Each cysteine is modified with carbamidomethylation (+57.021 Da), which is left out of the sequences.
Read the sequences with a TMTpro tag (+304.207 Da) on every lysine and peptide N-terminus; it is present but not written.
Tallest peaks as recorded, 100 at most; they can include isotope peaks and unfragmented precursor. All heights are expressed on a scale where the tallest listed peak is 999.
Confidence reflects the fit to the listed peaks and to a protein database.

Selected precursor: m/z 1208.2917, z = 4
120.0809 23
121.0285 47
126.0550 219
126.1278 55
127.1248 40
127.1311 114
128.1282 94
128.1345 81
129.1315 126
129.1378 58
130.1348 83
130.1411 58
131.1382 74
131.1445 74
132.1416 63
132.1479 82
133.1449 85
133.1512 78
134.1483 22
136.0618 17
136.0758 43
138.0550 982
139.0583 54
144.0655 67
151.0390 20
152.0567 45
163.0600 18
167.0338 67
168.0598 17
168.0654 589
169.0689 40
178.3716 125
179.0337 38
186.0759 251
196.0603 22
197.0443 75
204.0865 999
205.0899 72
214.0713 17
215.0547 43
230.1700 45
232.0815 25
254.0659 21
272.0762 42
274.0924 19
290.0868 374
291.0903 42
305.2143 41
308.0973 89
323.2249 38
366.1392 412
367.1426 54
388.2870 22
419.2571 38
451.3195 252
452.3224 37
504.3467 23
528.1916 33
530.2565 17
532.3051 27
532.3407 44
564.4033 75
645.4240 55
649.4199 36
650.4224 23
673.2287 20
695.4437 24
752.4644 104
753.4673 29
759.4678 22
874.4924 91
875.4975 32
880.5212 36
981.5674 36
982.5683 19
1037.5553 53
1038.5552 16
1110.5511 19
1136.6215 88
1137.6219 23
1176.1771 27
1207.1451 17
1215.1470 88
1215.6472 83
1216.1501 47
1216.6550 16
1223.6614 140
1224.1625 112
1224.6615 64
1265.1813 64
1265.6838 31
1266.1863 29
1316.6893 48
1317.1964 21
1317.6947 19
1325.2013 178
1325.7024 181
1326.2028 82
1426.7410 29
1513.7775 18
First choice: NLINDYVSNQTQGMIK with an N-glycan of about 2384 Da, composition not settled
Confidence in the match: 0.90
Observed mass: 4829.138 Da
Assigned peaks:
y1 451.32
y2 564.40
y3 695.44
y4 752.46
y5 880.52
y6 981.57
b1 419.26
b2 532.34
b3 645.42
b4 759.47
b5 874.49
b6 1037.56
b7 1136.62
b8 1223.66
a2 504.35
ox HexNAc fragment 138.06
ox HexNAc fragment 144.07
ox HexNAc-2H2O 168.07
ox HexNAc-H2O 186.08
ox HexNAc 204.09
ox NeuAc-H2O 274.09
ox HexHexNAc 366.14
ox Hex2HexNAc 528.19
Y1(2+) 1325.20
Y2(2+) 1426.74
immonium Y 136.08
intact tag 305.21
tag reporter 126.13
tag reporter 127.12
tag reporter 127.13
tag reporter 128.13
tag reporter 128.13
tag reporter 129.13
tag reporter 129.14
tag reporter 130.13
tag reporter 130.14
tag reporter 131.14
tag reporter 131.14
tag reporter 132.14
tag reporter 132.15
tag reporter 133.14
tag reporter 133.15
tag reporter 134.15
ox HexNAc fragment iso1 139.06
ox HexNAc-2H2O iso1 169.07
ox HexNAc iso1 205.09
ox HexHexNAc iso1 367.14
y1 iso1 452.32
y4 iso1 753.47
b5 iso1 875.50
y6 iso1 982.57
b6 iso1 1038.56
b7 iso1 1137.62
b8 iso1 1224.66
Y1(2+) iso1 1325.70
Y1(2+) iso2 1326.20

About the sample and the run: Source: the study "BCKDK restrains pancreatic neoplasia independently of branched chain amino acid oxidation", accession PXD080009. Sample species: Mus musculus. Digestion of the proteins employed trypsin. Note that the data were acquired on Orbitrap Fusion Lumos with HCD fragmentation.